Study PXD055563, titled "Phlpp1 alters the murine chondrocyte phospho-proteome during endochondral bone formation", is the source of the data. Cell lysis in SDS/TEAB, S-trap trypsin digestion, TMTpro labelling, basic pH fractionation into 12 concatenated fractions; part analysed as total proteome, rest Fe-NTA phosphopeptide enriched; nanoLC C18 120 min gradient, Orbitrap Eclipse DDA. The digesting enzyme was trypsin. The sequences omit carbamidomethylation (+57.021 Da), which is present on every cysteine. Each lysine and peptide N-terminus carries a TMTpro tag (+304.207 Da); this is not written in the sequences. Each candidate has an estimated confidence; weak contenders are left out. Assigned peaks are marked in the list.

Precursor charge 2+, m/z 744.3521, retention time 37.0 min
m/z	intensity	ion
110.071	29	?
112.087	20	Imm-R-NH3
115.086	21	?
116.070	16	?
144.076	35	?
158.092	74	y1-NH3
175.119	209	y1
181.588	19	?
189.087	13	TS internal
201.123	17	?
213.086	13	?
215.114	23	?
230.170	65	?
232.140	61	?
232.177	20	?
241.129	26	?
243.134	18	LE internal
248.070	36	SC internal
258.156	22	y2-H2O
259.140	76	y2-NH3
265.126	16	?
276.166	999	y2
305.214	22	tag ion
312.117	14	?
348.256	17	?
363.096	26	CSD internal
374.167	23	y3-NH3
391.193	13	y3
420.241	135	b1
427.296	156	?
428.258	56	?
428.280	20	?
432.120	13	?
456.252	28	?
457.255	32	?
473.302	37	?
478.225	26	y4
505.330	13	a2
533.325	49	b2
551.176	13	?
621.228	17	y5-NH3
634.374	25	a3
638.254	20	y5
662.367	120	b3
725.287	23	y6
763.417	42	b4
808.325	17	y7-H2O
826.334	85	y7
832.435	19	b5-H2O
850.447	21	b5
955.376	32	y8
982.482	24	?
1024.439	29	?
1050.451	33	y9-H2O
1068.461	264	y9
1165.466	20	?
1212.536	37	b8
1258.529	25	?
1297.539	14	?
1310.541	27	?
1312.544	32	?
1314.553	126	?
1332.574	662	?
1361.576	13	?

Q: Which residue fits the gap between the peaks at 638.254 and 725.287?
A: For a gap of 87.033, the match is serine (S), with residue mass 87.032.

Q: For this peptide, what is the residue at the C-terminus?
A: Arginine, symbol R.

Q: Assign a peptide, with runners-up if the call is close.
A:
* DLETSCSDTR, probability 0.99

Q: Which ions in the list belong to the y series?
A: y1, y2, y3, y4, y5, y6, y7, y8 and y9.

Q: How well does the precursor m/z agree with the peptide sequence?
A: Compared with the calculated m/z (744.3520), the error amounts to +0.1 ppm.

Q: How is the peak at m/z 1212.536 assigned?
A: What appears at m/z 1212.536 is b8, namely the first 8 residues (DLETSCSD), charge 1+.

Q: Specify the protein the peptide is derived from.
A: Dynactin subunit 1 (Dctn1, O08788), residues 786 to 795.